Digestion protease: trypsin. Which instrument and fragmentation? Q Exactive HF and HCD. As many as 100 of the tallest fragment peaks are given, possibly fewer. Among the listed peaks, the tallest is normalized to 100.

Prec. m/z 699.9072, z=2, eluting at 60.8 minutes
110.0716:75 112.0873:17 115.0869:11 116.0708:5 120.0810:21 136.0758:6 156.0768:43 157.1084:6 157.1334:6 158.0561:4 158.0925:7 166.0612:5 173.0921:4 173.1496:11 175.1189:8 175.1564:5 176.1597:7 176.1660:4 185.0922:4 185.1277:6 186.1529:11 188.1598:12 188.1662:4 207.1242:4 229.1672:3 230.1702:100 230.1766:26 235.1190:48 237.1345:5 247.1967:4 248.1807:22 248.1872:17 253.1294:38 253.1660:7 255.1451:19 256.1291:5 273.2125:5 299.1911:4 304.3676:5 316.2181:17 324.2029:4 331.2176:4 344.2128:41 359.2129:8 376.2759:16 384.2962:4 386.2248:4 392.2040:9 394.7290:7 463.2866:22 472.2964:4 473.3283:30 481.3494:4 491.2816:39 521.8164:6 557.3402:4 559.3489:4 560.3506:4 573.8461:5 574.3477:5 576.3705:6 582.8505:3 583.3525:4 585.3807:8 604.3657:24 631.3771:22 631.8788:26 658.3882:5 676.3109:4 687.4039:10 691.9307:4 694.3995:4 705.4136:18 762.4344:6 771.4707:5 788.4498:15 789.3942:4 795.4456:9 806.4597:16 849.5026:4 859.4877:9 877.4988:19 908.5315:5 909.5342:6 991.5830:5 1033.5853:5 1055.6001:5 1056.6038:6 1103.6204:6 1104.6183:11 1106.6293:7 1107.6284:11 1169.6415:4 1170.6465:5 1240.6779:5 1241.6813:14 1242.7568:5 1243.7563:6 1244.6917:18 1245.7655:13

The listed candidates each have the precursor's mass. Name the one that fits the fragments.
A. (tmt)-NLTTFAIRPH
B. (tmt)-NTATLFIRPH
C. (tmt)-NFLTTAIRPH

Option C.

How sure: firm, 99%
Peaks accounted for: immonium H at 110.0716, immonium R-NH3 at 112.0873, immonium F at 120.0810, y1 at 156.0768, intact tag at 230.1702, y2-H2O at 235.1190, y2 at 253.1294, a1 at 316.2181, b1 at 344.2128, y3-NH3 at 392.2040, a2 at 463.2866, b2 at 491.2816, b8^2 at 573.8461, b8^2+i at 574.3477, a3 at 576.3705, b3 at 604.3657, b4-H2O at 687.4039, y6 at 694.3995, b4 at 705.4136, b5-H2O at 788.4498, y7 at 795.4456, b5 at 806.4597, a6 at 849.5026, b6-H2O at 859.4877, b6 at 877.4988, y8 at 908.5315, y8+i at 909.5342, y9 at 1055.6001, y9+i at 1056.6038